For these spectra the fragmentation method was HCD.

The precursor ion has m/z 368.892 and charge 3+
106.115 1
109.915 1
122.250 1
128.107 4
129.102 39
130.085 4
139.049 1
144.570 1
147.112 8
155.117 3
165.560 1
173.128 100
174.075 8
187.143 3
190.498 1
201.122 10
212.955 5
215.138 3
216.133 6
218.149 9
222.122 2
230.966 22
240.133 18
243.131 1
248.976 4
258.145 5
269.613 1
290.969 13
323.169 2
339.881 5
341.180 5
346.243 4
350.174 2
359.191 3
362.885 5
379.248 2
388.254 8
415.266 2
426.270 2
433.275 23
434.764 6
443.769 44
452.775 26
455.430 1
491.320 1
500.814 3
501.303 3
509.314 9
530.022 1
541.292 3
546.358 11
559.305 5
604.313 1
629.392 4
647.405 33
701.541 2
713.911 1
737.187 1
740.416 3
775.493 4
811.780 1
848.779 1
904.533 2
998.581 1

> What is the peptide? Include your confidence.
SIEKTISKAK (very strong)

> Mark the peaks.
147.112 y1+, 218.149 y2+, 346.243 y3+, 433.275 y4+, 546.358 y5+, 647.405 y6+, 775.493 y7+, 388.254 y7++, 904.533 y8+, 452.775 y8++, 509.314 y9++, 339.881 y9+++, 201.122 b2+, 559.305 b5+, 129.102 y1-H2O+, 130.085 y1-NH3+, 415.266 y4-H2O+, 629.392 y6-H2O+, 379.248 y7-H2O++, 443.769 y8-H2O++, 541.292 b5-H2O+, 173.128 a2+, 362.885 p-H2O+++, 187.143 internal-TI-CO, 215.138 internal-TI, 216.133 internal-SK, 240.133 internal-EK-H2O, 243.131 internal-IE, 258.145 internal-EK, 341.180 internal-EKT-H2O, 359.191 internal-EKT